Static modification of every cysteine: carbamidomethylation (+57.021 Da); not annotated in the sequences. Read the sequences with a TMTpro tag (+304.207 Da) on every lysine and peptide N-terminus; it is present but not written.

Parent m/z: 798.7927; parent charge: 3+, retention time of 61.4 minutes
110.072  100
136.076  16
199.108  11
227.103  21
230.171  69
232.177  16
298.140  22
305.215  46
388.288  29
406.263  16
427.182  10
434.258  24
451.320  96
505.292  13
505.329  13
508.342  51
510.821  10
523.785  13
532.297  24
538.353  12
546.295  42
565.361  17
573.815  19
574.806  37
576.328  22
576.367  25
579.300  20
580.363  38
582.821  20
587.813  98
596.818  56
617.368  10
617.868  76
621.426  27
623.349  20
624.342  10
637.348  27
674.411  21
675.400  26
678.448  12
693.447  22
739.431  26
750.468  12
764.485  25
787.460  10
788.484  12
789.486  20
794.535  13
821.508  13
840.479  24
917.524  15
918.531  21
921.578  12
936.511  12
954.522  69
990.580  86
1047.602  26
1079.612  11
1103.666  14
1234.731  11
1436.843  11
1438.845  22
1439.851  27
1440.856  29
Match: TVAYTNHTVLPEALEK
Confidence: very strong, 99%
Modifications: only the fixed ones; Formula: C96[13C]14H178N22[15N]4O32; Backbone bonds with an ion: 14 of 15; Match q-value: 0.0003; Order not shown by the fragments: P11-E12
Assigned peaks: 110.072 = H immonium, 587.813 = b8-H2O²⁺, 451.320 = y1, 990.580 = y6, 954.522 = b6, 596.818 = b8²⁺, 305.215 = tag ion, 546.295 = b7²⁺, 580.363 = y2, 637.348 = b9-H2O²⁺, 739.431 = b4, 764.485 = y4, 576.367 = b3, 840.479 = b5, 298.140 = int PEA, 693.447 = y3, 227.103 = int PE, 136.076 = Y immonium, 406.263 = b1, 1103.666 = y7, 505.329 = b2, 936.511 = b6-H2O, 199.108 = int PE-CO
Probable co-eluting peptide: EAAVLELNK/2 at m/z 797.99, with 505.292 = b2, 565.361 = y2, 576.328 = b3, 675.400 = b4, 678.448 = y3, 788.484 = b5, 917.524 = b6

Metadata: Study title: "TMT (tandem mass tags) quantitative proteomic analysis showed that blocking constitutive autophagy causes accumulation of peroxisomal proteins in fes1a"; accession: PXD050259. The specimen is from Arabidopsis thaliana. The sample was digested using trypsin. Acquisition: HCD on Q Exactive HF.